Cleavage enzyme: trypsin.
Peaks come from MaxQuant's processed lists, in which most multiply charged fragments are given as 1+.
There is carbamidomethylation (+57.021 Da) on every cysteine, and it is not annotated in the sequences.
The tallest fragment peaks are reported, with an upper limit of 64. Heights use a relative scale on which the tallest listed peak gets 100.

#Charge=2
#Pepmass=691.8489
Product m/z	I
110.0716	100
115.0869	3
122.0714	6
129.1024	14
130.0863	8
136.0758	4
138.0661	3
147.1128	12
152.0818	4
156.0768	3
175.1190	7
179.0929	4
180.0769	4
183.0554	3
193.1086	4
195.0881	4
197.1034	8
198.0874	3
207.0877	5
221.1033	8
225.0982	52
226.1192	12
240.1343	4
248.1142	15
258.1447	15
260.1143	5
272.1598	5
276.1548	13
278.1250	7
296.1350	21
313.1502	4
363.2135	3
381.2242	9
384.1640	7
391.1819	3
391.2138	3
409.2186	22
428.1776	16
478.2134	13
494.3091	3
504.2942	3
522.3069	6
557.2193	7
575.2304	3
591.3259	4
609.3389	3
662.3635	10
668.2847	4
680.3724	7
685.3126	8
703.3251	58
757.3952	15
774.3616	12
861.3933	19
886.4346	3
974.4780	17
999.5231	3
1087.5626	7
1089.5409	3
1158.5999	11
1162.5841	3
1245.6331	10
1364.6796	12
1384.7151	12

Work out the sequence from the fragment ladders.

Precursor: m/z 691.8489; charge: 2+; neutral mass: 1381.683 Da.

y series | from C-terminus | start H2O + H+ (19.018):
y1 147.1128: +128.0950 = K
y2 276.1548: +129.0420 = E
y3 391.1819: +115.0271 = D
y4 478.2134: +87.0315 = S
y6 703.3251: +225.1117 = perhaps P + Q (order unknown)
y7 774.3616: +71.0365 = A
y8 861.3933: +87.0317 = S
y9 974.4780: +113.0847 = L/I
y10 1087.5626: +113.0846 = L/I
y11 1158.5999: +71.0373 = A
y12 1245.6331: +87.0332 = S
From the end of the y ladder to the whole peptide (MH+): 137.06 = H

b series, read from the N-terminus, starting from a proton (1.007):
b2 225.0982: +224.0909 = perhaps H + S (order unknown)
b3 296.1350: +71.0368 = A
b4 409.2186: +113.0836 = L/I
b5 522.3069: +113.0883 = L/I
b6 609.3389: +87.0320 = S
b7 680.3724: +71.0335 = A

Sequence with mass gaps: HSALLSA{225.1117}SDEK. Leu and Ile weigh the same, so both are written L.

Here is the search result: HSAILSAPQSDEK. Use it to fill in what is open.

225.1117 = PQ (calculated 225.111)
Whole peptide: calculated 1381.684 Da, measured 1381.683.

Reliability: 0.99
Assigned peaks:
| m/z | ion |
|---|---|
| 147.1128 | y1 |
| 276.1548 | y2 |
| 391.1819 | y3 |
| 478.2134 | y4 |
| 703.3251 | y6 |
| 774.3616 | y7 |
| 861.3933 | y8 |
| 974.4780 | y9 |
| 1087.5626 | y10 |
| 1158.5999 | y11 |
| 1245.6331 | y12 |
| 225.0982 | b2 |
| 296.1350 | b3 |
| 409.2186 | b4 |
| 522.3069 | b5 |
| 609.3389 | b6 |
| 680.3724 | b7 |
| 129.1024 | y1-18 |
| 130.0863 | y1-17 |
| 258.1447 | y2-18 |
| 685.3126 | y6-18 |
| 207.0877 | b2-18 |
| 278.1250 | b3-18 |
| 504.2942 | b5-18 |
| 591.3259 | b6-18 |
| 662.3635 | b7-18 |
| 1089.5409 | b11-18 |
| 197.1034 | a2 |
| 381.2242 | a4 |
| 494.3091 | a5 |
| 226.1192 | internal PQ |
| 272.1598 | internal SAI |
| 313.1502 | internal PQS |
| 428.1776 | internal PQSD |
| 557.2193 | internal PQSDE |
| 110.0716 | immonium H |